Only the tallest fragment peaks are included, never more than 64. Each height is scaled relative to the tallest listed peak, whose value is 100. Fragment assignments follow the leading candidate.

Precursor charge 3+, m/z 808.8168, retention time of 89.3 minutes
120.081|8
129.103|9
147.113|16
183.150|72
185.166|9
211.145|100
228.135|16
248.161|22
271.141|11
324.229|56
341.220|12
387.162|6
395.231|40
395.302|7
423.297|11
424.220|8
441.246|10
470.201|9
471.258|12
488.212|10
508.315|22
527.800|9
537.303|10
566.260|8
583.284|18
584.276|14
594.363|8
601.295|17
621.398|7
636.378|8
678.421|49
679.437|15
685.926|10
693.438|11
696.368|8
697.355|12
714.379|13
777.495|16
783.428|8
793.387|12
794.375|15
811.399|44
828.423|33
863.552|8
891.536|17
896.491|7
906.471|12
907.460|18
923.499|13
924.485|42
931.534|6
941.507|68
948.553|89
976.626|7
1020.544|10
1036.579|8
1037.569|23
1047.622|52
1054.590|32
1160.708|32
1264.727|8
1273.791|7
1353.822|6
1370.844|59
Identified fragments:
211.145	internal IP
948.553	y9
183.150	internal IP-CO
941.507	b9
1370.844	y13
324.229	internal LIP
1047.622	y10
678.421	y6
811.399	b8-NH3
924.485	b9-NH3
395.231	y3
828.423	b8
1160.708	y11
1054.590	b10
1037.569	b10-NH3
248.161	y2
508.315	y4
583.284	b6-H2O
891.536	y8
601.295	b6
228.135	internal LN
147.113	y1
777.495	y7
923.499	b9-H2O
714.379	b7
697.355	b7-NH3
341.220	internal ILN
423.297	internal PLLV
271.141	internal VGN
488.212	b5
685.926	y13²⁺
470.201	b5-H2O
129.103	y1-H2O
696.368	b7-H2O
594.363	internal PLLVGN
120.081	immonium F
1264.727	b12
1036.579	b10-H2O
621.398	y5
1273.791	y12
931.534	y9-NH3
1353.822	y13-NH3
387.162	b4
Peptide: TGNNTILNLIPLLVGNVGLIFTK (90%)
Modifications: none
Calculated mass: 2423.4152 Da
Precursor mass error: +5.5 ppm
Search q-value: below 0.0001
Neutral mass: 2423.429 Da
Order taken from the database: T1-N4

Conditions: The digesting enzyme was trypsin. Tandem mass spectra were obtained by HCD.